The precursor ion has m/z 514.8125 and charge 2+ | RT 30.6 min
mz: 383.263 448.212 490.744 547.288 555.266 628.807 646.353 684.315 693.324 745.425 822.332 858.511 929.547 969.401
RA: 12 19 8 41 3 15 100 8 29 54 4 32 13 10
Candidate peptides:
#1 VALVVVTGDR | 0.99
PTMs: none
Formula: C45H81N13O14
Share of listed intensity explained: 78%
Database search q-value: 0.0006
Order taken from the database: T7-R10
Peak annotations: b(4) 383.263 | y(4) 448.212 | y(5) 547.288 | y(6) 646.353 | y(7) 745.425 | y(8) 858.511 | y(9) 929.547

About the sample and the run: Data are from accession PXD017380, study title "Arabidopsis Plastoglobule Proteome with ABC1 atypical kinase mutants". The sample was sourced from Arabidopsis thaliana. Sample conditions: strain: Col-0; time: 2.5 weeks growth; medium: soil, 16 hour photoperiod. Peptides were generated by digestion with trypsin. Data were collected on Q Exactive.